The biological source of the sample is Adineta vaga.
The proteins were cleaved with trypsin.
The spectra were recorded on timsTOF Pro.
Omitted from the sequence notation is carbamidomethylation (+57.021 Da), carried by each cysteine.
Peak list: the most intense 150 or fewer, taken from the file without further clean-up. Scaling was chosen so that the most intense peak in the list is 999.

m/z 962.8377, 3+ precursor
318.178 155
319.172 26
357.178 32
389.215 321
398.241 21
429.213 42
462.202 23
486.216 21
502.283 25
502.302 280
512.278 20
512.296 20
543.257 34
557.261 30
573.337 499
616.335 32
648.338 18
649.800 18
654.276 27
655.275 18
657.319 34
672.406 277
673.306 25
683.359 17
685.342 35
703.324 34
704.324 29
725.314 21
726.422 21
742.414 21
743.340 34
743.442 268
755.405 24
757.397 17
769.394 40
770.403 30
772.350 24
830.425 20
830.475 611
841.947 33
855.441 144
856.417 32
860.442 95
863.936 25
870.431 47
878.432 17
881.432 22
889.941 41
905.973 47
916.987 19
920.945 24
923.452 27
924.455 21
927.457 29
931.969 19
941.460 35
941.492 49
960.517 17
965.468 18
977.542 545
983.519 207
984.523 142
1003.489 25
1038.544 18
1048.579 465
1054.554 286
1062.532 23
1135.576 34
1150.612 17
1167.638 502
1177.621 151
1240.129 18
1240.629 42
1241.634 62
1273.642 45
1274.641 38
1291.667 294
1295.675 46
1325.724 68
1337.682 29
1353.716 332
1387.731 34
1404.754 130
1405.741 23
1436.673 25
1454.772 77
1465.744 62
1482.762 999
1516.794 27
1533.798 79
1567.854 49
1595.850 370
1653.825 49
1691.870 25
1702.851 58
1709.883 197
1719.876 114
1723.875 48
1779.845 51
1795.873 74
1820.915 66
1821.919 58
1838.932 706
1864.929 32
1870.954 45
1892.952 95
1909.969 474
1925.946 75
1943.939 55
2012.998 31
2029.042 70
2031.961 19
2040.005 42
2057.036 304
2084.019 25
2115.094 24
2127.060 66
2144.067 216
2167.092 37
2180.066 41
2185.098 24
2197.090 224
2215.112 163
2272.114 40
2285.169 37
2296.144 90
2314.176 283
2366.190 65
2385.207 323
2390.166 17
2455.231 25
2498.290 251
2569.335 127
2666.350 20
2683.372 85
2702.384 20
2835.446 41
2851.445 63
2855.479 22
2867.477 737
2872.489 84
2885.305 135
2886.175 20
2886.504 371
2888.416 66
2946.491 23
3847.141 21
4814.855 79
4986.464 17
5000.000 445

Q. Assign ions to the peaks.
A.
y3 +NGK 318.178
y4 +A 389.215
y5 +L 502.302
y6 +A 573.337
y7 +V 672.406
y8 +A 743.442
y9 +S 830.475
y10 +F 977.542
y11 +A 1048.579
y12 +E 1177.621
y13 +N 1291.667
y14 +I 1404.754
y15 +E 1533.798
y16 +W 1719.876
y16++ 860.442
y17++ +L 916.987
y25 2702.384
b4 398.241
b7 +NKD 755.405
b8 +D 870.431
b9 +I 983.519
b10 +A 1054.554
b11 +L 1167.638
b12 +W 1353.716
b13 +E 1482.762
b14 +I 1595.850
b15 +N 1709.883
b15++ 855.441
b16 +E 1838.932
b17 +A 1909.969
b18 +F 2057.036
b19 +S 2144.067
b20 +A 2215.112
b21 +V 2314.176
b22 +A 2385.207
b23 +L 2498.290
b24 +A 2569.335
b25 +N 2683.372
y8-NH3 726.422
y10-NH3 960.517
y14-NH3 1387.731
y16-NH3 1702.851
y20-NH3 2115.094
b11-NH3 1150.612
b13-NH3 1465.744
b15-H2O 1691.870
b16-H2O 1820.915
b17-NH3 1892.952
b18-NH3 2040.005
b19-NH3 2127.060
b20-H2O 2197.090
b25-NH3 2666.350
a12 1325.724
a13 1454.772
a14 1567.854
a18 2029.042
precursor 2886.504
internal EIN 357.178
internal LWE 429.213
internal NEAF 462.202
internal EINE 486.216
internal WEIN 543.257
b9 M+1 984.523
b16-H2O M+1 1821.919

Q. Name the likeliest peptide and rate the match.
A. LANVNKDDIALWEINEAFSAVALANGK
Confidence: 99%

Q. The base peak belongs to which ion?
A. The peak at m/z 1482.762 is b13: the first 13 residues (LANVNKDDIALWE), charge 1+.

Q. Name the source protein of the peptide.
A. acetyl-CoA C-acetyltransferase (EDS130_LOCUS16651, A0A814JCP3, Adineta ricciae), residues 339 to 365; number of other genes with the same peptide: 1.